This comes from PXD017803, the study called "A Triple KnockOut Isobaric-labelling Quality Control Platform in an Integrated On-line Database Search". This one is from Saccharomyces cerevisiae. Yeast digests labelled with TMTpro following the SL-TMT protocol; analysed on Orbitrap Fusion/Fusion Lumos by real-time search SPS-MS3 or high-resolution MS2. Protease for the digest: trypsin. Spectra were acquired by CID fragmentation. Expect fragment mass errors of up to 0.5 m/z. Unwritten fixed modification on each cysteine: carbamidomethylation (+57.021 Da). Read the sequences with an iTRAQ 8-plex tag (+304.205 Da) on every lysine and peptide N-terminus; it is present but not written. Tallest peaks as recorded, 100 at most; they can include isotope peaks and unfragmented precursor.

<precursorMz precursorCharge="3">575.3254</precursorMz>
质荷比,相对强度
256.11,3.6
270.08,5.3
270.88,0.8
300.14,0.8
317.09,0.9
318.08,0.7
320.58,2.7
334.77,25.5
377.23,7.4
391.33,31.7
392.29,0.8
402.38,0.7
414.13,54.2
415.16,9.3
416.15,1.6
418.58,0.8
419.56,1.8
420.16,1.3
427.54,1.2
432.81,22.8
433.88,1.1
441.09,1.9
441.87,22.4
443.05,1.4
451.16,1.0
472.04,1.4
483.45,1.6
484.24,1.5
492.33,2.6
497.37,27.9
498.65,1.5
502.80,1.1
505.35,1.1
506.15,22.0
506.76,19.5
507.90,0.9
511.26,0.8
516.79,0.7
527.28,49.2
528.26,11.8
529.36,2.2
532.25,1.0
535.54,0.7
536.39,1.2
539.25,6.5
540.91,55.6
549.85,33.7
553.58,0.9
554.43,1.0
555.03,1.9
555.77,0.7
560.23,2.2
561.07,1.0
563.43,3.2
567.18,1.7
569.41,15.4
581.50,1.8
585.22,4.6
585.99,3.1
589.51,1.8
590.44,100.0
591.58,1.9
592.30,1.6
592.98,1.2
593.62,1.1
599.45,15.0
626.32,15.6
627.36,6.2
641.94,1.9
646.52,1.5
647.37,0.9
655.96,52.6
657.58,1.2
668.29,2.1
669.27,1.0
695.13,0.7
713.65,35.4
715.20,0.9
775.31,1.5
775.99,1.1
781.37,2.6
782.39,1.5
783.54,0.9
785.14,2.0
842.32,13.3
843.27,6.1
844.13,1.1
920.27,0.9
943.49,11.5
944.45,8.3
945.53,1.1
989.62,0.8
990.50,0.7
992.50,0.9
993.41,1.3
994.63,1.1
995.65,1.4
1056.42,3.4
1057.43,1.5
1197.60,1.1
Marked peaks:
270.08,b2++
334.77,b3++
391.33,b4++
414.13,y4
415.16,y4 isotope
432.81,b5-H2O++
441.87,b5++ or y12+++
497.37,b6-H2O++
506.15,b6++
527.28,y5
528.26,y5 isotope
539.25,b2
540.91,b7-H2O++
549.85,b7++
569.41,prec-H2O+++
590.44,b8-H2O++
599.45,b8++
626.32,y6
627.36,y6 isotope
655.96,b9++
668.29,b3
669.27,b3 isotope
781.37,b4
782.39,b4 isotope
842.32,y8
843.27,y8 isotope
943.49,y9
944.45,y9 isotope
1056.42,y10
1057.43,y10 isotope
Call: PHELTESVLPAAR
Confidence: 99%
Modifications: only the fixed ones; Explained intensity: 80%; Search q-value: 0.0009; Protein match: Cytochrome b-c1 complex subunit 2, mitochondrial (QCR2, P07257); Organism: Saccharomyces cerevisiae; Neutral mass: 1722.954 Da; Order taken from the database: P1-H2, P10-R13